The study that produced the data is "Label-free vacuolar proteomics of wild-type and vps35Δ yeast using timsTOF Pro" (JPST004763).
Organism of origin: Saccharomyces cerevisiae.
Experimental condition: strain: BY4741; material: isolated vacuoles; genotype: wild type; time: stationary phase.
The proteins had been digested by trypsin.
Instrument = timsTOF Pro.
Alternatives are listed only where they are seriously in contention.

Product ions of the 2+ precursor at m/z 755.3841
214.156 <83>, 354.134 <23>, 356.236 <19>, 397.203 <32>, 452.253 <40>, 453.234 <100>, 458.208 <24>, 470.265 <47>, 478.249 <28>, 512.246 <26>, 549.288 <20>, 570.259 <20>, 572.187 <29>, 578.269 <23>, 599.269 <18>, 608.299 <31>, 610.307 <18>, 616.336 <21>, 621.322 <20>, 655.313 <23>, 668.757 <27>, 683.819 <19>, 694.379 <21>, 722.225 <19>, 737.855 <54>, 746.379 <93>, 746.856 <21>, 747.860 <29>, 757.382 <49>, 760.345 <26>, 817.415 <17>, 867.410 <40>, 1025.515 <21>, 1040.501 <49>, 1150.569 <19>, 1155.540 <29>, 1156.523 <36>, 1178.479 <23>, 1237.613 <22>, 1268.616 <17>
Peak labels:
m/z 608.299: y5
m/z 1040.501: y9
m/z 1155.540: y10 +D
m/z 578.269: y10 2+
m/z 1268.616: y11 +L
m/z 470.265: b4
m/z 512.246: y9-NH3 2+
m/z 452.253: b4-H2O
m/z 453.234: b4-NH3
m/z 621.322: b6-NH3
m/z 214.156: a2
m/z 746.379: precursor-H2O 2+
m/z 746.856: precursor-NH3 2+
Top candidate: QILDPATYAFENK [probable]
Modifications: none
Precursor mass error: +1.7 ppm
Matched intensity: 45%
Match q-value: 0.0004
Order not shown by the fragments: Q1-I2, P5-Y8, A9-K13